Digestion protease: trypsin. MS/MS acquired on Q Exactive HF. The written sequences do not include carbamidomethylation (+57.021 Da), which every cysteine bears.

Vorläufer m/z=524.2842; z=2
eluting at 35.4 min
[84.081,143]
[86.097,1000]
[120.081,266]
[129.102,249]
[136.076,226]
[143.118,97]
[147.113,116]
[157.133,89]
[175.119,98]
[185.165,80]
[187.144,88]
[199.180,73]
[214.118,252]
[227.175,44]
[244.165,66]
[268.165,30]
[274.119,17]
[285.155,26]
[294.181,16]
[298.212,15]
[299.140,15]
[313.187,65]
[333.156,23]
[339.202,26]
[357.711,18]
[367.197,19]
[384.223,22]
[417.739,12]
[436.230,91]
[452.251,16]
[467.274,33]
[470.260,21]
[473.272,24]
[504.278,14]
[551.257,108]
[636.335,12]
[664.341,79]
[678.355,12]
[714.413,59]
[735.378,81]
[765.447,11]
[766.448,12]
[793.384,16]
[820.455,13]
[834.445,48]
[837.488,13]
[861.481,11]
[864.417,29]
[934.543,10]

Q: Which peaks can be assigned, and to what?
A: {"y1": 175.119, "y4": 436.230, "y5": 551.257, "y6": 664.341, "y7": 735.378, "y8": 834.445, "b2": 214.118, "b3": 313.187, "b4": 384.223, "b4-NH3": 367.197, "internal-NVA": 285.155, "imm(L/I)": 86.097, "imm(F)": 120.081}

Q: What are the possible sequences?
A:
- VNVAIN(deam)GFGR (99%)

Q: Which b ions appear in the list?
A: b2, b3 and b4.

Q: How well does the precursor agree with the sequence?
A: Error in ppm: +2.8 (calculated m/z 524.2827).

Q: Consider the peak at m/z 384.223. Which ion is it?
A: The ion b4 accounts for m/z 384.223: the first 4 residues (VNVA), charge 1+.